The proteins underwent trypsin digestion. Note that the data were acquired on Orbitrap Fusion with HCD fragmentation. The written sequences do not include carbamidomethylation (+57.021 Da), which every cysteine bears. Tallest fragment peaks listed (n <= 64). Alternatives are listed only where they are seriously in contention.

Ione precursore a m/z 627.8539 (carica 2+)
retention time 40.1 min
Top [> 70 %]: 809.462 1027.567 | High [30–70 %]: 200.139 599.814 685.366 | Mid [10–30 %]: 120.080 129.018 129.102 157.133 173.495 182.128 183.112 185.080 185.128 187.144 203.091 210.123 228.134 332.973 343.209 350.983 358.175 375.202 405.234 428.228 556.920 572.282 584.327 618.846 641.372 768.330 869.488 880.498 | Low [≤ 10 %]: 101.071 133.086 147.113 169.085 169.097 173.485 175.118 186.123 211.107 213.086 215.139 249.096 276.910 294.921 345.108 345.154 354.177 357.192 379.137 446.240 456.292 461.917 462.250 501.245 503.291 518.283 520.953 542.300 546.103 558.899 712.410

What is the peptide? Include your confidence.
QVFAPANALPAR
Probability: 99%

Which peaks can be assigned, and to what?
175.12 -> y1, 343.21 -> y3, 456.29 -> y4, 641.37 -> y6, 712.41 -> y7, 809.46 -> y8, 405.23 -> y8++, 880.50 -> y9, 1027.57 -> y10, 228.13 -> b2, 375.20 -> b3, 446.24 -> b4, 210.12 -> b2-H2O, 211.11 -> b2-NH3, 357.19 -> b3-H2O, 358.18 -> b3-NH3, 428.23 -> b4-H2O, 101.07 -> a1, 200.14 -> a2, 618.85 -> p-H2O++, 157.13 -> int(AL-CO), 169.10 -> int(AP), 185.13 -> int(AL), 354.18 -> int(APAN), 120.08 -> Imm-F

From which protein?
Phosphoinositide-3-kinase-interacting protein 1 (PIK3IP1, Q96FE7), residues 129 to 140.

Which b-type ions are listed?
b2, b3 and b4.

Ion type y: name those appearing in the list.
y1, y3, y4, y6, y7, y8, y9 and y10.

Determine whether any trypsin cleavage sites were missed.
Missed cleavages: none.